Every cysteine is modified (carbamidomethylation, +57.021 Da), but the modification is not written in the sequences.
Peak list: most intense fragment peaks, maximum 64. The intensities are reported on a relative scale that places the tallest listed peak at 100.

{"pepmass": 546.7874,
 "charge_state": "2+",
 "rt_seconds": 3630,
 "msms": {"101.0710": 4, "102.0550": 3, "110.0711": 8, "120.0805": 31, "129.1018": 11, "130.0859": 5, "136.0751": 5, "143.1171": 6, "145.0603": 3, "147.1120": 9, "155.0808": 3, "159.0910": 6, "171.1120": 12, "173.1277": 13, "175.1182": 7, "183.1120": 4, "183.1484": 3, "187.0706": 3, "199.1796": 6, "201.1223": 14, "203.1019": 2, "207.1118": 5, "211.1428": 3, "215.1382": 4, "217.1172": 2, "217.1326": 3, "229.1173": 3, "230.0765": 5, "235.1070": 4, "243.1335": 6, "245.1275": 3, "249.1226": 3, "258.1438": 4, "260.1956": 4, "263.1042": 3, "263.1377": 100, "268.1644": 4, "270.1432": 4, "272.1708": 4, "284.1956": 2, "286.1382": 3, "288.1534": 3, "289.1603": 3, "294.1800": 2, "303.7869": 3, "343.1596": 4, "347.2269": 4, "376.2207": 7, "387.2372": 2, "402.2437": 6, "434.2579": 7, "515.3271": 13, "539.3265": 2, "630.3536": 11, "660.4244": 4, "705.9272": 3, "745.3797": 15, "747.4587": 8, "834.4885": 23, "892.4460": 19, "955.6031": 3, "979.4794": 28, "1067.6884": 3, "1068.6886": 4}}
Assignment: ISFDDLLNR (almost certain)
Mass error: -0.8 ppm; Share of listed intensity explained: 33%; Backbone bonds with an ion: 8 of 8; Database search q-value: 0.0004; Protein: Asparagine--tRNA ligase, cytoplasmic (LOC116293898, A0A6P8HQ84); Cleavage: one end was not made by the enzyme; Order not fixed by the main ion series: none
Marked peaks:
120.0805,F immonium
173.1277,a2
175.1182,y1
183.1120,b2-H2O
201.1223,b2
289.1603,y2
402.2437,y3
515.3271,y4
630.3536,y5
745.3797,y6
892.4460,y7
979.4794,y8

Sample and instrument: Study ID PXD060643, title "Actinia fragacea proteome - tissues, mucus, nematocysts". The sample derives from Actinia fragacea. Sample details: extract: SDT buffer protein extract, trypsin digest. The sample was digested using trypsin. Run on Q Exactive HF, fragmented with HCD.